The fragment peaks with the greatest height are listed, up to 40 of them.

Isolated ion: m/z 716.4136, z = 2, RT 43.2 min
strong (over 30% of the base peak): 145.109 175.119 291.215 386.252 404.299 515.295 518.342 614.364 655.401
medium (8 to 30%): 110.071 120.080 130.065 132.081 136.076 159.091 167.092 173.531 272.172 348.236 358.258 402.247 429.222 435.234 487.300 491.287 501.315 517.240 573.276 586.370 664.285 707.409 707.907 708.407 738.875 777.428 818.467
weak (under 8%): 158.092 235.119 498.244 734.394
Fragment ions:
* 291.215 = y1 +K(+144.10)
* 404.299 = y2 +L
* 518.342 = y3 +N
* 655.401 = y4 +H
* 818.467 = y5 +Y
* 386.252 = b3 +(+144.10)-IGA
* 515.295 = b4 +E
* 614.364 = b5 +V
* 777.428 = b6 +Y
* 501.315 = y3-NH3
* 358.258 = a3
* 487.300 = a4
* 586.370 = a5
* 707.409 = precursor-H2O²⁺
* 707.907 = precursor-NH3²⁺
* 110.071 = imm H
* 136.076 = imm Y
* 145.109 = cleaved tag
* 708.407 = precursor-NH3²⁺+i
Best hit: (+144.10)-IGAEVYHNLK(+144.10), 99%
PTMs: an iTRAQ 4-plex tag on the N-terminus and an iTRAQ 4-plex tag on K10
Formula: C60[13C]6H106N16[15N]2O17
Monoisotopic mass: 1430.8125 Da
Mass error: +0.1 ppm
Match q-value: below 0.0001

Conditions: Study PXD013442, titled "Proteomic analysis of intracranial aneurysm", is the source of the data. The sample comes from Homo sapiens. The sample: material: brain vessel tissue; groups in itraq mix: control and three intracranial aneurysm subgroups (pooled). Enzymatic digestion was performed using trypsin. How were the spectra acquired? On LTQ Orbitrap, using HCD.